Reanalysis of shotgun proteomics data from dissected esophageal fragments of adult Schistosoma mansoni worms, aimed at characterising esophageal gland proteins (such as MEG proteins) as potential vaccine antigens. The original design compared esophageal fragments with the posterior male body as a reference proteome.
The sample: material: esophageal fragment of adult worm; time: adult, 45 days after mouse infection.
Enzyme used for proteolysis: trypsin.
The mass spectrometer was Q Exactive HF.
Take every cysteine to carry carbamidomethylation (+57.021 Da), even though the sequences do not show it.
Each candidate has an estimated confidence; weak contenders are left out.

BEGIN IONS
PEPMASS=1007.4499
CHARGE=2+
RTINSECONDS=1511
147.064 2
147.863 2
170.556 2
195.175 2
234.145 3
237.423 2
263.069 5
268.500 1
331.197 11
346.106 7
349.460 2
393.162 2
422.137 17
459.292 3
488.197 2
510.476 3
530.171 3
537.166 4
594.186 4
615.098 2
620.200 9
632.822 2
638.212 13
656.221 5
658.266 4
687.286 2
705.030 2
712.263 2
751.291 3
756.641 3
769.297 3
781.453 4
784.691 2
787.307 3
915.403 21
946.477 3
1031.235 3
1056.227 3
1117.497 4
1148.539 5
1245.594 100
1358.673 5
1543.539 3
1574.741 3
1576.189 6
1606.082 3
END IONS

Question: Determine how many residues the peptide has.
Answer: Peptide length = 17 residues.

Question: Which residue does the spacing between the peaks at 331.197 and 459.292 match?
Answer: Delta = 128.095; match: lysine (K) (residue mass 128.095).

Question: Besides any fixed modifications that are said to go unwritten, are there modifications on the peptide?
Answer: Yes, the peptide is modified: oxidation on M3.

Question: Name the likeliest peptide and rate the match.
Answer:
* EYM(ox)DTIPSDDDKEKPSK (confidence 0.99)

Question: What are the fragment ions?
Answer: 1245.594 -> y11, 422.137 -> b3-H2O, 638.212 -> b5-H2O, 331.197 -> y3, 263.069 -> internal M(ox)D, 1358.673 -> y12, 1148.539 -> y10, 656.221 -> b5, 537.166 -> b4-H2O, 658.266 -> internal PSDDDK, 1574.741 -> y14, 459.292 -> y4, 769.297 -> b6, 234.145 -> y2, 751.291 -> b6-H2O, 946.477 -> y8, 530.171 -> internal PSDDD, 488.197 -> internal DDKE

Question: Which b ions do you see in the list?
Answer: b5 and b6.

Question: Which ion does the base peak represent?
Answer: The peak at m/z 1245.594 is the ion y11, which here means the last 11 residues (PSDDDKEKPSK), charge 1+.